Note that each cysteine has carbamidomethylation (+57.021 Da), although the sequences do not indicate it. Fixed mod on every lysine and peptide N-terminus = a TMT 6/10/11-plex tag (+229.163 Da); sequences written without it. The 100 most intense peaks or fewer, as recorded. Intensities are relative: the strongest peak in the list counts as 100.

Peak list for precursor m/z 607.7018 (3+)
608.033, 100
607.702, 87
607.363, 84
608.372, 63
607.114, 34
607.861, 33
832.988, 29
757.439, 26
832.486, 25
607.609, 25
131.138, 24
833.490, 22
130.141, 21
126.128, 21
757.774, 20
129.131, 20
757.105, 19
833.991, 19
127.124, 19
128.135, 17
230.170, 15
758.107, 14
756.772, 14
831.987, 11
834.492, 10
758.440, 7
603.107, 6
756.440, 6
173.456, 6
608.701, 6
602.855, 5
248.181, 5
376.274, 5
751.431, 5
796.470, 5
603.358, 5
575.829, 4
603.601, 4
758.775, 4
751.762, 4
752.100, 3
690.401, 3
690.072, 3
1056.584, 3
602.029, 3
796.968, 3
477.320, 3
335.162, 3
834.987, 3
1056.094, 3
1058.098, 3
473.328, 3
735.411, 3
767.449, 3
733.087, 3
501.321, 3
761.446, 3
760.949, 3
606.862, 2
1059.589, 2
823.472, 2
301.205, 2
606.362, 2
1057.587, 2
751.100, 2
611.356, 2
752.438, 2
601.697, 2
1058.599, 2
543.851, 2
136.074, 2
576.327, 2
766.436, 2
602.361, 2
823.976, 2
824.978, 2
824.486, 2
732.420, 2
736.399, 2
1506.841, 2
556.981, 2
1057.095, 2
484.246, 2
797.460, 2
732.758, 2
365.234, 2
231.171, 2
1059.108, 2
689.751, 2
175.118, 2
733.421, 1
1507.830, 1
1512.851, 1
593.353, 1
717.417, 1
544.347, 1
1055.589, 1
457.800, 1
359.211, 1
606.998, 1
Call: ASLVKEEETK
Confidence: good
Molecular formula: C72[13C]12H144N15[15N]3O25
Calculated mass: 1820.0864 Da
Share of listed intensity explained: 45%
Cleavages seen: 6 of 9
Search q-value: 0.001
Residues the ladder does not order: S2-L3, K5-E6
Assigned peaks:
608.033	parent^3 isotope
607.702	parent^3
608.372	parent^3 2nd isotope
131.138	reporter
130.141	reporter
126.128	reporter
129.131	reporter
127.124	reporter
128.135	reporter
230.170	cleaved tag
608.701	parent^3 3rd isotope
602.855	y6-NH3^2
376.274	y1
603.358	y6-NH3^2 isotope
602.029	parent-NH3^3
477.320	y2
473.328	a3
735.411	y4
501.321	b3
761.446	y9^2 isotope
760.949	y9^2
301.205	b1
611.356	y6^2
601.697	parent-H2O^3
543.851	b6^2
602.361	parent-NH3^3 isotope
231.171	cleaved tag isotope

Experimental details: The sample derives from Arabidopsis thaliana. Sample details: material: seedling. The enzyme used for digestion was trypsin. Run on Q Exactive, fragmented with HCD.